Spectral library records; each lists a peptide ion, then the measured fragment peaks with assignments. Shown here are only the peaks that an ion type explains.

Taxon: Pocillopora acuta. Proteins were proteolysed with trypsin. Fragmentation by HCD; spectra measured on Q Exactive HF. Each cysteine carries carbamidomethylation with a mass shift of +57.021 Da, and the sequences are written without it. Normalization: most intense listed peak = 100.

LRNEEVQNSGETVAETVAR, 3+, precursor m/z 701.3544
- 171.113,10 [int VA]
- 173.129,19 [int TV-CO]
- 175.119,40 [y1]
- 187.071,11 [int GE]
- 201.123,18 [int TV]
- 345.225,12 [y3]
- 446.272,16 [y4]
- 575.310,24 [y5]
- 642.322,50 [b5]
- 646.351,100 [y6]
- 670.818,13 [b12-NH3++]
- 695.358,10 [precursor-H2O+++]
- 741.388,55 [b6]
- 745.423,43 [y7]
- 820.391,13 [b15-NH3++]
- 846.468,68 [y8]
- 852.431,17 [b7-NH3]
- 869.451,47 [b7]
- 975.515,18 [y9]
- 983.480,18 [b8]
- 1032.531,34 [y10]
- 1119.575,17 [y11]
- 1233.606,15 [y12]
- 1256.592,16 [b11]
Certainty: high, 99%

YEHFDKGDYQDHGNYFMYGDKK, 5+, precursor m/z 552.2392
- 265.118,25 [a2]
- 275.207,47 [y2]
- 293.112,11 [b2]
- 305.663,13 [y5++]
- 336.120,11 [int GDY]
- 430.171,20 [b3]
- 447.256,61 [y4]
- 464.214,12 [int KGDY]
- 472.195,22 [int HGNY]
- 531.551,9 [b13+++]
- 569.565,88 [b14+++]
- 577.246,8 [b4]
- 610.319,100 [y5]
- 623.920,26 [b15+++]
- 692.270,9 [b5]
- 741.359,55 [y6]
- 768.316,10 [b12++]
- 845.336,11 [b14-NH3++]
- 853.846,64 [b14++]
- 888.427,8 [y7]
- 935.379,42 [b15++]
- 1008.910,14 [b16++]
Certainty: high, 99%